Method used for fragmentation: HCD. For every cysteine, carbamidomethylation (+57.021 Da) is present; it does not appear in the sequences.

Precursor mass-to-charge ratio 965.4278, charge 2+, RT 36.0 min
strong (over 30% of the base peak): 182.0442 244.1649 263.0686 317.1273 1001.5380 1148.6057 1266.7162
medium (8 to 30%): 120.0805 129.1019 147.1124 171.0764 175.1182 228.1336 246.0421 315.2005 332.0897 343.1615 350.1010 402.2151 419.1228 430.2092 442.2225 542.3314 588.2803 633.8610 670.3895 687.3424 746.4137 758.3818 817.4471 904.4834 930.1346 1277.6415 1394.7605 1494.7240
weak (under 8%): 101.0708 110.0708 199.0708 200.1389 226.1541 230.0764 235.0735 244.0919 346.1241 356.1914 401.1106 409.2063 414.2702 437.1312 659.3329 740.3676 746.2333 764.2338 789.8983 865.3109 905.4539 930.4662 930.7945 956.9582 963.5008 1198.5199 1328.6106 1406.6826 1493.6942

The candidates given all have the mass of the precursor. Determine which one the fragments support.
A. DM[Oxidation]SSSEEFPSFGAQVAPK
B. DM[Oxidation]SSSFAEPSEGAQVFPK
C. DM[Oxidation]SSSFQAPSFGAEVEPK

DM[Oxidation]SSSEEFPSFGAQVAPK, option A. Matching the b and y ions to the spectrum gives 15 for A, 7 for B and 6 for C.

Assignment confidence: 99%
Identified fragments:
101.07 → Imm-Q
120.08 → Imm-F
129.10 → y1-H2O+
147.11 → y1+
199.07 → b2-CH4SO+
200.14 → internal QV-CO
226.15 → y2-H2O+
228.13 → internal QV
235.07 → a2+
244.16 → y2+
263.07 → b2+
315.20 → y3+
332.09 → b3-H2O+
346.12 → internal SEE
350.10 → b3+
356.19 → internal GAQV
414.27 → y4+
419.12 → b4-H2O+
437.13 → b4+
542.33 → y5+
670.39 → y7+
764.23 → b7-H2O+
817.45 → y8+
904.48 → y9+
1001.54 → y10+
1148.61 → y11+
1277.64 → y12+
1406.68 → y13+